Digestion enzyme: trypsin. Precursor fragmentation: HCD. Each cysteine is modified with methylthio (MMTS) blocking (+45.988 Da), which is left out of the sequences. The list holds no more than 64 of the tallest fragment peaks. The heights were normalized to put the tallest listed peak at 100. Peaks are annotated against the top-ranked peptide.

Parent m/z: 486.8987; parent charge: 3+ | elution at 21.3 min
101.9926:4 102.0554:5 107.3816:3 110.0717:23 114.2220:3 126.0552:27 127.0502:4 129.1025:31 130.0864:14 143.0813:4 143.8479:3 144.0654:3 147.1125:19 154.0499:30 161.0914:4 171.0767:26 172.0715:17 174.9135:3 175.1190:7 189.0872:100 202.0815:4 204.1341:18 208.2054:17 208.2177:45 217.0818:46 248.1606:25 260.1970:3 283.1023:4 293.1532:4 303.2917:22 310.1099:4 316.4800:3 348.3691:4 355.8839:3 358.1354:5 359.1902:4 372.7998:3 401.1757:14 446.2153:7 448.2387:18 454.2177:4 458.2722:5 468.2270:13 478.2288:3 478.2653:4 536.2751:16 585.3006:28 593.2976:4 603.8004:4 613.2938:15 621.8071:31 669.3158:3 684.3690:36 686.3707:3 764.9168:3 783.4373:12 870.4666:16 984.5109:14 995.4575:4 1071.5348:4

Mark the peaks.
ion	m/z
y(1)+ +K	147.1125
y(2)+ +T	248.1606
y(4)+ +AE	448.2387
y(5)+ +H	585.3006
y(5)++	293.1532
y(6)+ +V	684.3690
y(7)+ +V	783.4373
y(8)+ +S	870.4666
y(9)+ +N	984.5109
y(10)+ +S	1071.5348
y(10)++	536.2751
y(11)++ +N	593.2976
y(12)++ +G	621.8071
b(2)+ +SE	217.0818
y(1)-H2O+	129.1025
y(1)-NH3+	130.0864
y(3)-H2O+	359.1902
y(12)-NH3++	613.2938
a(2)+	189.0872
int(GN)	172.0715
int(NS)	202.0815
Imm-E	102.0554
Imm-H	110.0717

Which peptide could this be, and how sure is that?
SEGNSNSVVHAETK
Posterior probability: 0.99
Alternatives: none

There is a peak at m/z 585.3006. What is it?
The peak at m/z 585.3006 comes from y(5)+, that is, the last 5 residues (HAETK), charge 1+.

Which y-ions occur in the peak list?
y1, y2, y4, y5, y6, y7, y8, y9, y10, y11 and y12.